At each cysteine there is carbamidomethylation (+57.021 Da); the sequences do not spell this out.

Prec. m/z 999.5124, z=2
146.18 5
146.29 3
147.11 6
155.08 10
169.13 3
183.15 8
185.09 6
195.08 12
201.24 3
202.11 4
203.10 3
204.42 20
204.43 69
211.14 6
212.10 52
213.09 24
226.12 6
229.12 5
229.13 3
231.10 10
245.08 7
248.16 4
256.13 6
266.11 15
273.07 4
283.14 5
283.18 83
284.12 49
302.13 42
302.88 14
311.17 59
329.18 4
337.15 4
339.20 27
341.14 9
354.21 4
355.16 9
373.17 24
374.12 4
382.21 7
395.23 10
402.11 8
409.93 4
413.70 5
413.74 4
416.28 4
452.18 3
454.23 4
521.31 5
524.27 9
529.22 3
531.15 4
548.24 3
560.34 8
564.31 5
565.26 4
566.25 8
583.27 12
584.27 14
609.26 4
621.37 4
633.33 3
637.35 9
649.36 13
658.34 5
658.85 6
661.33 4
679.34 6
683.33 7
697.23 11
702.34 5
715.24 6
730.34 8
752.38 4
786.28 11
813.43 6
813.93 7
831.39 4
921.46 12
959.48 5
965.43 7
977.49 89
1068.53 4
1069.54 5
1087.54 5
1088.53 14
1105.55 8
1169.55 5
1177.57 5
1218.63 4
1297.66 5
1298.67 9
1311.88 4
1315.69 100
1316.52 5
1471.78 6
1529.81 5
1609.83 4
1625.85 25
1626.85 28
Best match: (ac)-TSAAPGGVPLQPQDLEFTK, probability 90%
Mods: acetylation on the N-terminus | Molecular formula: C89H140N22O30 | Theoretical neutral mass: 1997.0106 Da | Explained intensity: 63% | Species: Mus musculus | Measured neutral mass: 1997.010 Da
Labelled peaks: [(147.11, "y1"), (155.08, "internal-PG"), (183.15, "internal-PL-28"), (203.10, "a2"), (211.14, "internal-PL"), (212.10, "internal-PGG"), (213.09, "b2-18"), (226.12, "internal-QP"), (229.12, "internal-DL"), (231.10, "b2"), (248.16, "y2"), (283.14, "internal-APGG"), (284.12, "b3-18"), (302.13, "b3"), (311.17, "internal-PGGV"), (339.20, "internal-PLQ"), (341.14, "internal-PQD"), (355.16, "b4-18"), (373.17, "b4"), (395.23, "y3"), (454.23, "internal-PQDL"), (521.31, "internal-PGGVPL"), (524.27, "y4"), (564.31, "internal-PLQPQ"), (566.25, "b7-18"), (583.27, "internal-PQDLE"), (584.27, "b7"), (637.35, "y5"), (658.34, "y11(2+)"), (658.85, "y11(2+) 13C"), (679.34, "internal-PLQPQD"), (683.33, "b8"), (730.34, "internal-PQDLEF"), (752.38, "y6"), (813.43, "y15(2+)"), (813.93, "y15(2+) 13C"), (959.48, "y8-18"), (977.49, "y8"), (1087.54, "y9-18"), (1088.53, "y9-17"), (1105.55, "y9"), (1218.63, "y10"), (1297.66, "y11-18"), (1298.67, "y11-17"), (1315.69, "y11"), (1471.78, "y13"), (1625.85, "y15"), (1626.85, "y15 13C")]

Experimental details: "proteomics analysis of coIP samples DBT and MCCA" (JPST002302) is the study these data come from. In terms of species, the sample is from Mus musculus. Recorded for this sample: genotype: wild type; treatment: anti-MCCA antibody pull-down. Digestion protease: trypsin. Note that the data were acquired on Q Exactive with HCD fragmentation.